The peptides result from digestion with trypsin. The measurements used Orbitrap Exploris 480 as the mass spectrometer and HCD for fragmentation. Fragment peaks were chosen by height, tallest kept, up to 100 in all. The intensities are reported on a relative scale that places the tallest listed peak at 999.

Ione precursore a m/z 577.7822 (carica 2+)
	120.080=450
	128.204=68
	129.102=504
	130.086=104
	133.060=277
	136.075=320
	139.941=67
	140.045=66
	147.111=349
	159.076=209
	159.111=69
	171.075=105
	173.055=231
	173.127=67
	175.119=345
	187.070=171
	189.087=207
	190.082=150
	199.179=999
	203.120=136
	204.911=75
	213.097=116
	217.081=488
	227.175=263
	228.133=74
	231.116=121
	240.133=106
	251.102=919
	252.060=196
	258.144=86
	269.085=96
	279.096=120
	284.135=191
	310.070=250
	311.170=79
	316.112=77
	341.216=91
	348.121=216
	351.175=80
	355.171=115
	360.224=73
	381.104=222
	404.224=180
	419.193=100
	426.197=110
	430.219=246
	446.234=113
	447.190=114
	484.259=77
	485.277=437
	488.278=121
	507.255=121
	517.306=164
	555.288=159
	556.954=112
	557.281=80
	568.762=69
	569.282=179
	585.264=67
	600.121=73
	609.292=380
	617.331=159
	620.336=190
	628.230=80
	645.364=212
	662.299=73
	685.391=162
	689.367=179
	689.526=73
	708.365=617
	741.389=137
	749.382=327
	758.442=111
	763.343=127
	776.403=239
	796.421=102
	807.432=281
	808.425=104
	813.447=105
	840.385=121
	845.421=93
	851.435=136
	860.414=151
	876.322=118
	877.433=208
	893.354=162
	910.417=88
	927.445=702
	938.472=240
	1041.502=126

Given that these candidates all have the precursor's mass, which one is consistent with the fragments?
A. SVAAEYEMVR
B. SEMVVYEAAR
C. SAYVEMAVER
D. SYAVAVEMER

Pick B, SEMVVYEAAR. Matched fragment ions of the b and y series: 2 for A, 10 for B, 2 for C and 2 for D.

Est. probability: 90%
Ion assignments:
ion	m/z
imm(Y)	136.08
y1	175.12
a2	189.09
b2	217.08
b3	348.12
y7^2	404.22
a4	419.19
y4	446.23
b4	447.19
y5	609.29
y6	708.37
y7	807.43
y8	938.47